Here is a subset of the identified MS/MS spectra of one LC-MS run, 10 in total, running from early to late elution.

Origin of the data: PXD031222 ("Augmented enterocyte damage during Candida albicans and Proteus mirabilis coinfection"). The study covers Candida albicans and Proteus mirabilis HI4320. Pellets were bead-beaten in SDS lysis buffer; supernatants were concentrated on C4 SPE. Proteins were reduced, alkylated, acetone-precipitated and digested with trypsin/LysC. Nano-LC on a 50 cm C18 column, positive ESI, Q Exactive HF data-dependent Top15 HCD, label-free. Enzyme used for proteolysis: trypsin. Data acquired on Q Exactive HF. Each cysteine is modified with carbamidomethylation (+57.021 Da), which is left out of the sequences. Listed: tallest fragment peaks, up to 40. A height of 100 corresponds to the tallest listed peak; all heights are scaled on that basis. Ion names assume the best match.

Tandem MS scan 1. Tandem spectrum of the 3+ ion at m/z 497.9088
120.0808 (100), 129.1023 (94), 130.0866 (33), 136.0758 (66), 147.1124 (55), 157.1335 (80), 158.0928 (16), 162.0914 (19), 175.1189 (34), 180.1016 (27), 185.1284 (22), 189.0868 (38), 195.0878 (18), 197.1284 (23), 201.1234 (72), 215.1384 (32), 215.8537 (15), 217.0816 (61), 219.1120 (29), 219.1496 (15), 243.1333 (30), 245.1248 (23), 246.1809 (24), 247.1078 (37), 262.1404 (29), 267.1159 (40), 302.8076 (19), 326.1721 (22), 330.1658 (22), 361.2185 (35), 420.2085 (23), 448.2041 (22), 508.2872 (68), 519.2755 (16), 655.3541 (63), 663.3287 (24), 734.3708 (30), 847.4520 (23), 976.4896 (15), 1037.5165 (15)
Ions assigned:
mz,ion
120.08,imm(F)
508.29,y4
136.08,imm(Y)
655.35,y5
247.11,b2
361.22,y3
175.12,y1
219.11,a2
245.12,y2-NH3
162.09,a1
158.09,y1-NH3
1037.52,y9
Ranking:
1. [Delta:H(2)C(2)]-YGAHGTSHFFVSR (0.85)
Modifications: an acetaldehyde adduct on the N-terminus

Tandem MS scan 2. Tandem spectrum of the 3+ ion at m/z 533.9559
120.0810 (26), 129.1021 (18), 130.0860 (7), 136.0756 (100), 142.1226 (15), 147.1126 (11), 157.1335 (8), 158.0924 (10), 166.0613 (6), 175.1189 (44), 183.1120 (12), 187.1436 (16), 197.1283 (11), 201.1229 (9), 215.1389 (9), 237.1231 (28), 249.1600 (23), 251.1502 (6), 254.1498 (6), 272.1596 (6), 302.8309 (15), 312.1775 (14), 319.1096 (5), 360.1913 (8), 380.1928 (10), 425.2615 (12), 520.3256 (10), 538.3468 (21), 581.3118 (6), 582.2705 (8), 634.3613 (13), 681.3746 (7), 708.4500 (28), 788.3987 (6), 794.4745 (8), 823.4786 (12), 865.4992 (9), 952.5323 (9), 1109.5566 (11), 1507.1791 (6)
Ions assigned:
mz,ion
136.08,imm(Y)
175.12,y1
708.45,y6
538.35,y4
187.14,a2
312.18,y2
823.48,y7
425.26,y3
197.13,b2-H2O
158.09,y1-NH3
215.14,b2
360.19,b3-H2O
251.15,LH internal
Ranking:
1. ITYIDGNN[Deamidated]GILLHR (0.99)
Modifications: deamidation on N8

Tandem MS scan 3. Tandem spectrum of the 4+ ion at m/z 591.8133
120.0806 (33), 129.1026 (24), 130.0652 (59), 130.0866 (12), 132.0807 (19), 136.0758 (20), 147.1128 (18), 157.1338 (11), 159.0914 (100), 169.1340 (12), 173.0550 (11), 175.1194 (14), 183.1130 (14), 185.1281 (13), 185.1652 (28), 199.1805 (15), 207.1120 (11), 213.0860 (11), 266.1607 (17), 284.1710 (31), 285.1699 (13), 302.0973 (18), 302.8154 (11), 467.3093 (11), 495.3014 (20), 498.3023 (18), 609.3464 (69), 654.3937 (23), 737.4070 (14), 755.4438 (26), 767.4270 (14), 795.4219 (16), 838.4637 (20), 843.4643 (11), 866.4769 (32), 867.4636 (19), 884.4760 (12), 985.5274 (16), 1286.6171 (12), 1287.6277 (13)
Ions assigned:
mz,ion
159.09,imm(W)
609.35,b6
284.17,y2
755.44,y7
129.10,y1-H2O
654.39,y6
495.30,b5
867.46,y8-NH3
302.10,N[Deamidated]GE internal
147.11,y1
498.30,y4
266.16,y2-H2O
985.53,y9
795.42,b7
767.43,a7
285.17,b3
185.13,AI internal
1287.63,y12 isotope
130.09,y1-NH3
884.48,y8
1286.62,y12
157.13,AI-CO internal
173.06,N[Deamidated]G internal
467.31,a5
Ranking:
1. GRAPINWAIVN[Deamidated]GETETGVTLHK (0.90)
Modifications: deamidation on N11

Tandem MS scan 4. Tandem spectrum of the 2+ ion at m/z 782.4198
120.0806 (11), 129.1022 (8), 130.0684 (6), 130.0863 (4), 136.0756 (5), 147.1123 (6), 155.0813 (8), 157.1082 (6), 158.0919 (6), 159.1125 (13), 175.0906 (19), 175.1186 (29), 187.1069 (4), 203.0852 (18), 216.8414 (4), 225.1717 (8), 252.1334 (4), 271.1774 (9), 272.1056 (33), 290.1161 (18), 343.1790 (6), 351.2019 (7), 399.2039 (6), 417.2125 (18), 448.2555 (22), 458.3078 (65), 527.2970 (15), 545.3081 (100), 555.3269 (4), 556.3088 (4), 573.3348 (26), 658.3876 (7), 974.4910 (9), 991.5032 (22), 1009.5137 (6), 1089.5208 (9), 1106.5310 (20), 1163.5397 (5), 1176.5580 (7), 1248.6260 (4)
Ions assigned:
mz,ion
458.31,y4
175.12,y1
573.33,y5
991.50,b8
1106.53,b9
120.08,imm(F)
271.18,y2-NH3
157.11,y1-H2O
158.09,y1-NH3
1163.54,b10
556.31,y5-NH3
Ranking:
1. RLTCVFVDN[Deamidated]GLLR (0.85)
Modifications: deamidation on N9

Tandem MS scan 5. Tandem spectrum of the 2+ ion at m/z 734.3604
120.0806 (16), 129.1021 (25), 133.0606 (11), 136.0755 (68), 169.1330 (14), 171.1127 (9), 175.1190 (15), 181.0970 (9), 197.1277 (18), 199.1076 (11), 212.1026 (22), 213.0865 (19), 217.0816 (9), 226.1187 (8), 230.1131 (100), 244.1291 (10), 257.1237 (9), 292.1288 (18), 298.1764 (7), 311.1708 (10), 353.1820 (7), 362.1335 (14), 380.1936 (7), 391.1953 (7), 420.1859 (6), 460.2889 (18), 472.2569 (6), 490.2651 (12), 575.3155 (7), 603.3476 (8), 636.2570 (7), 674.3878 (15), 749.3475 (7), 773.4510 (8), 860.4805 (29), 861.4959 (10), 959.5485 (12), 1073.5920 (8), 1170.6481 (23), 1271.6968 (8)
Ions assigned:
mz,ion
230.11,y2
136.08,imm(Y)
212.10,y2-H2O
213.09,y2-NH3
292.13,YQ internal
197.13,VP internal
120.08,imm(F)
169.13,VP-CO internal
362.13,b3-H2O
490.27,FDKV internal
133.06,y1
244.13,DK internal
311.17,y3-H2O
257.12,QQ internal
217.08,b2
749.35,b6
391.20,FDK internal
636.26,b5
420.19,YQQ internal
Ranking:
1. DTYQQLFDKVPN (0.85)
Modifications: none

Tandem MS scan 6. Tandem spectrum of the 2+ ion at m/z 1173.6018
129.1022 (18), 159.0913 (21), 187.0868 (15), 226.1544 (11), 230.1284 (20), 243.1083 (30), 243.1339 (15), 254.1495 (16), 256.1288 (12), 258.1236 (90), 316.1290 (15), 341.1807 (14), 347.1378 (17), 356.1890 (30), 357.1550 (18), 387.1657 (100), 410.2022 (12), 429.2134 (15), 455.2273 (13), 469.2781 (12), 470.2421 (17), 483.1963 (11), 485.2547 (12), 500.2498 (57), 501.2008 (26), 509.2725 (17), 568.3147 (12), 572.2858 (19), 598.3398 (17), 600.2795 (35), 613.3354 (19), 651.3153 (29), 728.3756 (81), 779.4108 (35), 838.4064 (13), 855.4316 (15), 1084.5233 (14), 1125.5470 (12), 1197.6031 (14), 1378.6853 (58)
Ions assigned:
mz,ion
387.17,b3
258.12,b2
1378.69,y13
500.25,b4
600.28,PGVSCV internal
779.41,y7
243.11,NQ internal
651.32,y6
159.09,imm(W)
230.13,a2
613.34,b5
470.24,PMGAL internal
347.14,VSC internal
254.15,PGV internal
855.43,b7
429.21,WEL internal
316.13,WE internal
243.13,EL internal
341.18,PGVS internal
838.41,b7-NH3
469.28,LINQ internal
1125.55,y10
485.25,CVKP internal
226.15,KP internal
Ranking:
1. AWELINQIPGVSCVKPMGALY (0.90)
Modifications: only the fixed ones

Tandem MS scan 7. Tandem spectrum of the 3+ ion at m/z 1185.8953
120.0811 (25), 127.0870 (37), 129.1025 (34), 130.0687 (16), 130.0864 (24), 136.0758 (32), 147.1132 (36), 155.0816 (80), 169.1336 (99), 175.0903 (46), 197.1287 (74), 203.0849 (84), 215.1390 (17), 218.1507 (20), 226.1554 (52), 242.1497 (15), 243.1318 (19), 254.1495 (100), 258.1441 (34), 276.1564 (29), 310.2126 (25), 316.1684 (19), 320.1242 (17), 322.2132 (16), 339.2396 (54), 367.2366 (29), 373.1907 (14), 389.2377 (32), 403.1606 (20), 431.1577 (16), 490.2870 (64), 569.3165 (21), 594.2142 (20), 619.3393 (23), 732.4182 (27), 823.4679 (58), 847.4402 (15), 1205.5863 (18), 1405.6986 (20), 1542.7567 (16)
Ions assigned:
mz,ion
254.15,GPV internal
169.13,PV-CO internal
203.08,b2
155.08,GP internal
197.13,PV internal
490.29,y4
175.09,a2
127.09,GP-CO internal
147.11,y1
258.14,y2-H2O
129.10,y1-H2O
136.08,imm(Y)
389.24,y3
276.16,y2
367.24,IGPV internal
732.42,y6
120.08,imm(F)
310.21,PVI internal
130.09,y1-NH3
619.34,y5
569.32,b6
1405.70,y12
243.13,IE internal
316.17,b3
1205.59,y10
215.14,LT internal
320.12,N[Deamidated]GF internal
130.07,y2-NH3 2+
1542.76,y13
242.15,AIG internal
847.44,y7
373.19,b4
Ranking:
1. MAIGPVIEN[Deamidated]GFYYDVDLDHSLTQEDLETLEK (0.90)
Modifications: deamidation on N9

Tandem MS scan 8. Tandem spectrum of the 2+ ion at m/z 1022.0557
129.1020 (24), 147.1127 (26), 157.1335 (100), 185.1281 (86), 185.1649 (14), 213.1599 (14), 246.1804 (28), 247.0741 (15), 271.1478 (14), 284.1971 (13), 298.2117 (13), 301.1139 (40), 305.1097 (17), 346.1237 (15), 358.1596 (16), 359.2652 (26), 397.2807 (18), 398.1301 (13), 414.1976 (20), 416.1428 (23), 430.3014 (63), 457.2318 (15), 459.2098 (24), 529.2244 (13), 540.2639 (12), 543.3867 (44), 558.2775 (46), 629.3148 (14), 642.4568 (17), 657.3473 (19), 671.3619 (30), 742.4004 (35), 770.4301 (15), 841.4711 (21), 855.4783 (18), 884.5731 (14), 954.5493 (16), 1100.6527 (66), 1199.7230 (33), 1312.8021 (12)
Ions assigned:
mz,ion
157.13,a2
185.13,b2
1100.65,y10
430.30,y4
543.39,y5
301.11,N[Deamidated]GQ internal
1199.72,y11
246.18,y2
147.11,y1
359.27,y3
459.21,TDEL internal
129.10,y1-H2O
416.14,DN[Deamidated]GQ internal
414.20,N[Deamidated]GQL internal
397.28,LVIA internal
642.46,y6
358.16,DEL internal
247.07,MD internal
346.12,TDE internal
457.23,DELV internal
213.16,LV internal
185.16,LV-CO internal
884.57,y8
284.20,VIA internal
298.21,IAL internal
1312.80,y12
Ranking:
1. ALMDN[Deamidated]GQLVTDELVIALVK (0.95)
Modifications: deamidation on N5

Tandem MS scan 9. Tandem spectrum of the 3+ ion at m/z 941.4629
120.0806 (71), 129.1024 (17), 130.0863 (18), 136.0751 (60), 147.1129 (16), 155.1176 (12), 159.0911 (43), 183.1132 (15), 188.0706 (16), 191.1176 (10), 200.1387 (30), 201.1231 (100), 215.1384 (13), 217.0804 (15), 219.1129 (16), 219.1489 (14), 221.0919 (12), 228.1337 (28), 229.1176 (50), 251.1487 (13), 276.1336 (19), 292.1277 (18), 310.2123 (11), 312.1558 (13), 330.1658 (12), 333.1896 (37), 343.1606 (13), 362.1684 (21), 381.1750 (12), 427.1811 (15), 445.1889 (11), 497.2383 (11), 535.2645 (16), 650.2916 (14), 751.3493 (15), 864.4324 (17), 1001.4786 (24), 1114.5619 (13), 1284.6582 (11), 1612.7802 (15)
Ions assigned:
mz,ion
201.12,a2
120.08,imm(F)
136.08,imm(Y)
229.12,b2
159.09,imm(W)
333.19,y2
228.13,LGG internal
1001.48,y8
362.17,FVD internal
276.13,GAF internal
130.09,y1-NH3
292.13,YGA internal
864.43,y7
129.10,y1-H2O
147.11,y1
219.11,AF internal
535.26,y4
751.35,y6
1612.78,y15
217.08,TD internal
427.18,b4-H2O
650.29,y5
1114.56,y9
312.16,b3-H2O
251.15,LH internal
343.16,DLGG internal
215.14,LT internal
330.17,b3
221.09,YG internal
1284.66,y11
445.19,b4
191.12,AF-CO internal
Ranking:
1. N[Deamidated]LTDYGAFVDLGGVDGLLHITDMAWK (0.90)
Modifications: deamidation on N1

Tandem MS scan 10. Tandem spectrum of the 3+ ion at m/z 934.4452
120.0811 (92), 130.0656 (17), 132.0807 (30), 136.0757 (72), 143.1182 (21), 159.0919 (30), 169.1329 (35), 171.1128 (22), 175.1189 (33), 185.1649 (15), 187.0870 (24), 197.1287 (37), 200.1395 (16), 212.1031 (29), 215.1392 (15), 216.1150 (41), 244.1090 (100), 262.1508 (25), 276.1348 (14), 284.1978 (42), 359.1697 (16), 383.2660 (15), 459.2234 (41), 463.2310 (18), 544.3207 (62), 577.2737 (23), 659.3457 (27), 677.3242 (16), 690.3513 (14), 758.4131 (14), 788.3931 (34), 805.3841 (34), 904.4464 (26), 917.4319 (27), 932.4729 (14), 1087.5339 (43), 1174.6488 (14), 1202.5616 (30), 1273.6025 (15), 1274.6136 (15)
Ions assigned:
mz,ion
244.11,b2
120.08,imm(F)
136.08,imm(Y)
544.32,y5
1087.53,y10
216.12,a2
459.22,y8 2+
197.13,PV internal
169.13,PV-CO internal
788.39,y7
175.12,y1
159.09,imm(W)
1202.56,y11
917.43,y8
659.35,y6
171.11,GL internal
143.12,GL-CO internal
1274.61,y12 isotope
1273.60,y12
276.13,GFA internal
Ranking:
1. GWLPVFDFAYQGFAN[Deamidated]GLEEDAQGLR (0.90)
Modifications: deamidation on N15